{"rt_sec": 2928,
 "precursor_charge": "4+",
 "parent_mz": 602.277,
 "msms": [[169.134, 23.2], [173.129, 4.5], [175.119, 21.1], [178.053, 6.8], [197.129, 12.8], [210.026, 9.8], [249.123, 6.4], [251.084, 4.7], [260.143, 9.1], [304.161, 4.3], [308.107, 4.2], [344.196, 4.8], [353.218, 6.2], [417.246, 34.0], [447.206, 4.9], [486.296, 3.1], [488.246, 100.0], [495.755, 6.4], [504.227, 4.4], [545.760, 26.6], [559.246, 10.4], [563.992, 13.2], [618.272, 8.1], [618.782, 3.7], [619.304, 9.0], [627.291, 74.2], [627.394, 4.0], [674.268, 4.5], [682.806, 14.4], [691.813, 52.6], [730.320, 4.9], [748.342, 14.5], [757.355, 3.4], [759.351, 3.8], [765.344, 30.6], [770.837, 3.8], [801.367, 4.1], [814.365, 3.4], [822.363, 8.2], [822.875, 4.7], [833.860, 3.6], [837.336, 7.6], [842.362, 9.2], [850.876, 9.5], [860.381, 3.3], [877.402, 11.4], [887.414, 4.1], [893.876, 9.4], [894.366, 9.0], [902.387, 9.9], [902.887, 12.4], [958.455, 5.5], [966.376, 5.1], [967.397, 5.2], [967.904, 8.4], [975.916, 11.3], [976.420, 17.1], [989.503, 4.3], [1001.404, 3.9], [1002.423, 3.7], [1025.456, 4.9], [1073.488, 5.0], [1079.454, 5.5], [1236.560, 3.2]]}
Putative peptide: MKPVFCGNFEYDARESDLER
ID confidence: secure
Molecular formula: C104H156N28O34S2
Backbone bonds with an ion: 16 of 19
Order not shown by the fragments: M1-K2, A13-R14, S16-D17
Interpreted peaks: y1 175.12, y2 304.16, y3 417.25, y5 619.30, y6 748.34, y8++ 488.25, y9++ 545.76, y10++ 627.29, y11++ 691.81, y12++ 765.34, y13++ 822.36, y14++ 850.88, y15++ 902.39, y16++ 975.92, y17++ 1025.46, b2 260.14, b8 877.40, y7-NH3 887.41, y8-NH3 958.46, y9-NH3 1073.49, y10-NH3++ 618.78, y11-H2O++ 682.81, y14-NH3++ 842.36, y15-NH3++ 893.88, y16-NH3++ 967.40, b8-NH3 860.38, b9-NH3++ 504.23, internal PV-CO 169.13, internal PV 197.13, internal FC 251.08, internal FCG 308.11, internal PVF 344.20, internal PVFC 447.21, internal PVFCGN 618.27, y15++ iso1 902.89, y16-NH3++ iso1 967.90, y16++ iso1 976.42

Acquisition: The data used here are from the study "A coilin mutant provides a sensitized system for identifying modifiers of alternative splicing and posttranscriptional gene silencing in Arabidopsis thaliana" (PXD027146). Sample species: Arabidopsis thaliana. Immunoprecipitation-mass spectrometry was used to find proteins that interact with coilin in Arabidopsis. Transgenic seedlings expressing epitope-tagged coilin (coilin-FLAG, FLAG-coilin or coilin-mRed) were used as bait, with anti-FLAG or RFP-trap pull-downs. Conditions of this sample: strain: Col-0; material: seedlings; time: 2 weeks old. Digestion: trypsin. Mass spectrometer: Q Exactive. Fragmentation method: HCD.